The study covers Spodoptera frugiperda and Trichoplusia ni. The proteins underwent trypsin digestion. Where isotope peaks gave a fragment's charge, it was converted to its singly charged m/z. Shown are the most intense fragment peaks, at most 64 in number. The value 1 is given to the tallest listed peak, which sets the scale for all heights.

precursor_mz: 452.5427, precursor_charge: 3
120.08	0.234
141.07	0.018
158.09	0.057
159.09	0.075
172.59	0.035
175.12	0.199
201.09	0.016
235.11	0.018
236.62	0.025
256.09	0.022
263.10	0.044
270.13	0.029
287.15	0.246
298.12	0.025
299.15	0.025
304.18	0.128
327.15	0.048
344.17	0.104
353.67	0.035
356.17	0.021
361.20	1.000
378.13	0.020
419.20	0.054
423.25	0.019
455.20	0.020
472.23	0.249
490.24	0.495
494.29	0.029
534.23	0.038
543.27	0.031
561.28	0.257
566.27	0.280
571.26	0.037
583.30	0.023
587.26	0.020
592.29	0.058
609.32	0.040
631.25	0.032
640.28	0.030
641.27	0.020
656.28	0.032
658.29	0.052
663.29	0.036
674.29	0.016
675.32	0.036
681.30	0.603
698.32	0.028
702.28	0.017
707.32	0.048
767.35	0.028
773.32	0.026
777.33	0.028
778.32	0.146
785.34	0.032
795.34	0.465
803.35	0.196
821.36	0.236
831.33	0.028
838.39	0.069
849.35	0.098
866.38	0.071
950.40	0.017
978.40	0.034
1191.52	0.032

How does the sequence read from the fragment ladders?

Precursor m/z = 452.5427, charge = 3+, neutral mass = 1354.606 Da.

Starting from water plus a proton (19.018), the y series reads from the C-terminus:
y1 175.12: +156.10 = R
y2 361.20: +186.08 = W
y3 490.24: +129.04 = E
y4 561.28: +71.04 = A
y5 675.32: +114.04 = N
MH+ exceeds the last y ion by 680.29, corresponding to a stretch that the mass alone does not identify

The b series goes from the N-terminus, and its starting value is a proton (1.007):
b2 304.18: +303.17 = a gap that fits F + R (order open)
b4 566.27: +262.09 = a gap that fits D + F, or M + M (order open)
b5 681.30: +115.03 = D
b6 795.34: +114.04 = N
b7 866.38: +71.04 = A
The last b ion falls 471.22 short of MH+ minus water, which corresponds to a stretch that the mass alone does not identify

Together the steps give [gap 303.17][gap 262.09]DNAEWR, with each open stretch written as its mass.

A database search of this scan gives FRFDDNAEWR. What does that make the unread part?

303.17 Da is FR, whose residues add up to 303.170.
262.09 Da is FD, whose residues add up to 262.095.
Calculated mass 1354.605 Da; observed 1354.606 Da.

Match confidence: near certain
Interpreted peaks: y(1) 175.12, y(2) 361.20, y(3) 490.24, y(4) 561.28, y(5) 675.32, b(2) 304.18, b(4) 566.27, b(5) 681.30, b(6) 795.34, b(7) 866.38, y(1)-NH3 158.09, y(2)-NH3 344.17, y(2)-NH3++ 172.59, y(3)-H2O 472.23, y(3)-H2O++ 236.62, y(4)-H2O 543.27, y(5)-NH3 658.29, y(6)-NH3 773.32, y(9)-NH3 1191.52, b(2)-NH3 287.15, b(5)-H2O 663.29, b(6)-H2O 777.33, b(6)-NH3 778.32, b(7)-NH3 849.35, b(8)-NH3 978.40, a(3) 423.25, a(6) 767.35, a(7) 838.39, internal AE 201.09, internal FD-CO 235.11, internal FD 263.10, internal FDD 378.13, internal RFD 419.20, internal RFDD 534.23, immonium F 120.08, immonium W 159.09